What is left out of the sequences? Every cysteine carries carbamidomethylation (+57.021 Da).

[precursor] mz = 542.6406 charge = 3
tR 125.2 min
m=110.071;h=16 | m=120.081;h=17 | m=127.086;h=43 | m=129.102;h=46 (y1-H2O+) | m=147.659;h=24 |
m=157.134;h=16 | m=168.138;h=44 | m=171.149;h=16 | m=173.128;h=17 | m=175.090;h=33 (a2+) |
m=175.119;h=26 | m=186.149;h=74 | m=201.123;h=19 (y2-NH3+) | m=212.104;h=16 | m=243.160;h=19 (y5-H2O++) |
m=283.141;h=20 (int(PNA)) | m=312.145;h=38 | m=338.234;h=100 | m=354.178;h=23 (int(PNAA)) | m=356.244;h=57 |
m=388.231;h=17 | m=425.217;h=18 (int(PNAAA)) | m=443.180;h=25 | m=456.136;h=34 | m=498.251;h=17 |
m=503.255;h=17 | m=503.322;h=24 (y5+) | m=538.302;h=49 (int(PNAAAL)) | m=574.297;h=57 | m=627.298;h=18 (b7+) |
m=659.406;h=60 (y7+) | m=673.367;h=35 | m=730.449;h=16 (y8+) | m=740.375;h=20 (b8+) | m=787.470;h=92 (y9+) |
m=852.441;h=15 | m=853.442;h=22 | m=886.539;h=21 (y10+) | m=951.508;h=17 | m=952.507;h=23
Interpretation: AMPNAAALVGAGVTALAK (90%)
Modified residues: none | Formula: C71H124N20O21S | Precursor error: +1.8 ppm | Matched intensity: 38% | Cleavages seen: 6 of 17 | Protein: Pyrroline-5-carboxylate reductase (proC, P9WHU7) | Location: 125-142 | Species: Mycobacterium tuberculosis

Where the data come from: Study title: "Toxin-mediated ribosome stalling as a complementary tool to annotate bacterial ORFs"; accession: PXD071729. The sample under study is from Mycobacterium tuberculosis H37Rv. Cleavage enzyme: trypsin. The data come from Orbitrap Eclipse.